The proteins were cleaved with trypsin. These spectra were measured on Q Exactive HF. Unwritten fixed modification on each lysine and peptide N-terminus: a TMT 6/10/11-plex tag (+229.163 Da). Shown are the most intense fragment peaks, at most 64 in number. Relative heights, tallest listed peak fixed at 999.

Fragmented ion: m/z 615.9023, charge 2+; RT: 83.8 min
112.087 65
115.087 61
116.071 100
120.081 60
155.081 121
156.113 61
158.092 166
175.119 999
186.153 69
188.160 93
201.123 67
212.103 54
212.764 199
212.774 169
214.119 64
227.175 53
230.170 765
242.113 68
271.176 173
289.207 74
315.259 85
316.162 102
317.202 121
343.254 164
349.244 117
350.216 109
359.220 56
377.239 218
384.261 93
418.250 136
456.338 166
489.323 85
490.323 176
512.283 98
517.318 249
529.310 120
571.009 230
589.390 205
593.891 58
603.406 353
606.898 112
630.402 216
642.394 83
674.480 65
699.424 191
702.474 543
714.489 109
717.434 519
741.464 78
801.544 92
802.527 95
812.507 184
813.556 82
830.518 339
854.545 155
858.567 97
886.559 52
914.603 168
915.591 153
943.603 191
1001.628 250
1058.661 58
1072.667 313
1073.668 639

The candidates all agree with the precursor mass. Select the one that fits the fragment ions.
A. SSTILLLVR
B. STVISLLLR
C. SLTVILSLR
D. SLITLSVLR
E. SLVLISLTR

B, that is, STVISLLLR. How many b and y ions does each candidate match? 3 for A, 11 for B, 6 for C, 5 for D and 6 for E.

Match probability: 99%
Marked peaks: 175.119: y(1), 714.489: y(6), 813.556: y(7), 914.603: y(8), 317.202: b(1), 418.250: b(2), 517.318: b(3), 630.402: b(4), 717.434: b(5), 830.518: b(6), 943.603: b(7), 158.092: y(1)-NH3, 271.176: y(2)-NH3, 384.261: y(3)-NH3, 699.424: b(5)-H2O, 812.507: b(6)-H2O, 289.207: a(1), 489.323: a(3), 802.527: a(6), 606.898: prec-H2O 2+, 112.087: Imm-R-NH3, 230.170: whole tag, 915.591: y(8) iso1